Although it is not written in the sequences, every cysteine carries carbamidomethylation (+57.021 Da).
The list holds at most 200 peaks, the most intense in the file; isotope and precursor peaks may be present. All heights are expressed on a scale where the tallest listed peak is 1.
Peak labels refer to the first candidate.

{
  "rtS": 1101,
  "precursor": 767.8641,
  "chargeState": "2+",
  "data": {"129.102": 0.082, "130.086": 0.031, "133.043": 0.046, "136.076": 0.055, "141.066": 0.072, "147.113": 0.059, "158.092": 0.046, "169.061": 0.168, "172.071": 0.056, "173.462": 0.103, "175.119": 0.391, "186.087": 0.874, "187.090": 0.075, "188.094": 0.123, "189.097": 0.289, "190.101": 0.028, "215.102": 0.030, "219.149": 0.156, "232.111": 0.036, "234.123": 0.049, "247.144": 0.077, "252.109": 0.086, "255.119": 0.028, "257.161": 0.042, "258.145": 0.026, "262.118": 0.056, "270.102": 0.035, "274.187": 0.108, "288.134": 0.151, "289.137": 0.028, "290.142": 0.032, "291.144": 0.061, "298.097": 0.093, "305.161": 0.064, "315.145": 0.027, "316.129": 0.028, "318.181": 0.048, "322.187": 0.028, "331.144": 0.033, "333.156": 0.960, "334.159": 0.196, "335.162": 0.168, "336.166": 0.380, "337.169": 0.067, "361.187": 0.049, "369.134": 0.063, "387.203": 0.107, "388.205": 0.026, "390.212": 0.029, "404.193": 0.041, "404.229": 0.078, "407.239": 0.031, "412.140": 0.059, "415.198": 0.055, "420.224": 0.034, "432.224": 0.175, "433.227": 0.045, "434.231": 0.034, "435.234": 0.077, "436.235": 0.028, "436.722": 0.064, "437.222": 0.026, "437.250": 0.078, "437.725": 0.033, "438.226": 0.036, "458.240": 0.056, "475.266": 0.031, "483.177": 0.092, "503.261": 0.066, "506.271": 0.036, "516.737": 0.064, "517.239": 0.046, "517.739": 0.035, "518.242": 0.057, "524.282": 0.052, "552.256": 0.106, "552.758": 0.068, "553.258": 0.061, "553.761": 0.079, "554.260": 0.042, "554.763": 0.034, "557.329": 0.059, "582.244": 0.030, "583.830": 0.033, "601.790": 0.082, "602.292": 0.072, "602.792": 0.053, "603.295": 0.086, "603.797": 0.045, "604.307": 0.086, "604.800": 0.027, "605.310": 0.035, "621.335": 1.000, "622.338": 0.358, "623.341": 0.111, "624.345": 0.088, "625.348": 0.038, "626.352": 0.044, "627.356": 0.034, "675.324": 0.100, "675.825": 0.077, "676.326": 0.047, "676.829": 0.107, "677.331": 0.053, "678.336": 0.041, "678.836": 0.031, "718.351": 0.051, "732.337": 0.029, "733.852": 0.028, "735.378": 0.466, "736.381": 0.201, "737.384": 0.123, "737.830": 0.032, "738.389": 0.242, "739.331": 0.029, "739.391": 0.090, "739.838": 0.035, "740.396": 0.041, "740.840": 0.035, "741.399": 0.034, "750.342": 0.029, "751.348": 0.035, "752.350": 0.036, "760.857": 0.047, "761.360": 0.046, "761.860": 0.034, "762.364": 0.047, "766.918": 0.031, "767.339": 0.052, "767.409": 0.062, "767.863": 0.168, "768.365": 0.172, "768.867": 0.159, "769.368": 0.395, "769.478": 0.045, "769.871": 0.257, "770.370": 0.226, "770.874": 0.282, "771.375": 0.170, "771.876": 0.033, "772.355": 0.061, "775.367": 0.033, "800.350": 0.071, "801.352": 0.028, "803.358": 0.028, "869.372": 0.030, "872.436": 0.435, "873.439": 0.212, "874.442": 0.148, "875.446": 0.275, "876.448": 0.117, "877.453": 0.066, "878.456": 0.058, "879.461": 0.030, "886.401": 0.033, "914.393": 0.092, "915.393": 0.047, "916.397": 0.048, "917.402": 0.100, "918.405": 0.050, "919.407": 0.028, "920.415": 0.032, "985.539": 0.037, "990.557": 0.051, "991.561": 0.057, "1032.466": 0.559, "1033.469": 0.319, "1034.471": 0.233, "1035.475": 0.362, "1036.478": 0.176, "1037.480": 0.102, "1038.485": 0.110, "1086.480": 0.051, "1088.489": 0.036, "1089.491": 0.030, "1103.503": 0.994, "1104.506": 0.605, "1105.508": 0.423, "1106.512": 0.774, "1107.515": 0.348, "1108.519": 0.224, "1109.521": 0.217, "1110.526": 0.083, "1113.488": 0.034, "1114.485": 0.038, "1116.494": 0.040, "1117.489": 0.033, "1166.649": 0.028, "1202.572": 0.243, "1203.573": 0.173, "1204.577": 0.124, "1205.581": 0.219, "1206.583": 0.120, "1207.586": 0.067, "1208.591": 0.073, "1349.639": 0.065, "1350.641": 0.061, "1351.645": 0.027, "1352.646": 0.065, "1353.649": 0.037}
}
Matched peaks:
175.119 y1
274.187 y2
437.250 y3
524.282 y4
621.335 y5
735.378 y6
872.436 y7
436.722 y7 2+
1032.466 y8
516.737 y8 2+
1103.503 y9
552.256 y9 2+
1202.572 y10
601.790 y10 2+
1349.639 y11
675.324 y11 2+
186.087 b2
333.156 b3
432.224 b4
503.261 b5
800.350 b7
914.393 b8
257.161 y2-NH3
420.224 y3-NH3
506.271 y4-H2O
604.307 y5-NH3
718.351 y6-NH3
1086.480 y9-NH3
169.061 b2-NH3
315.145 b3-H2O
316.129 b3-NH3
415.198 b4-NH3
158.092 a2
305.161 a3
404.229 a4
475.266 a5
772.355 a7
886.401 a8
767.863 precursor 2+
219.149 int. FV-CO
234.123 int. NF-CO
247.144 int. FV
252.109 int. HN
262.118 int. NF
270.102 int. CH-CO
298.097 int. CH
318.181 int. FVA
331.144 int. VAC
361.187 int. NFV
369.134 int. ACH
412.140 int. CHN
483.177 int. ACHN
133.043 imm(C(cam))
136.076 imm(Y)
187.090 b2 isotope
334.159 b3 isotope
433.227 b4 isotope
437.222 y7 2+ isotope
517.239 y8 2+ isotope
517.739 y8 2+ 2nd isotope
552.758 y9 2+ isotope
553.258 y9 2+ 2nd isotope
553.761 y9 2+ 3rd isotope
602.292 y10 2+ isotope
602.792 y10 2+ 2nd isotope
605.310 y5-NH3 isotope
622.338 y5 isotope
623.341 y5 2nd isotope
624.345 y5 3rd isotope
675.825 y11 2+ isotope
676.326 y11 2+ 2nd isotope
736.381 y6 isotope
737.384 y6 2nd isotope
768.365 precursor 2+ isotope
768.867 precursor 2+ 2nd isotope
801.352 b7 isotope
873.439 y7 isotope
874.442 y7 2nd isotope
915.393 b8 isotope
916.397 b8 2nd isotope
1033.469 y8 isotope
1034.471 y8 2nd isotope
1104.506 y9 isotope
1105.508 y9 2nd isotope
1203.573 y10 isotope
1204.577 y10 2nd isotope
1350.641 y11 isotope
1351.645 y11 2nd isotope
Call: ANFVACHNPSYVR, firm
Modified residues: only the fixed ones; Elemental formula: C67H99N21O19S; Precursor mass error: -0.7 ppm; Cleavages seen: 11 of 12; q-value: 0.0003; Residues the ladder does not order: A1-N2

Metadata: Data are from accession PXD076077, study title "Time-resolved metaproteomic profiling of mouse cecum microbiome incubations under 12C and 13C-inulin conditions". Cleaved with trypsin. Fragment spectra were generated by HCD and measured on Orbitrap Fusion.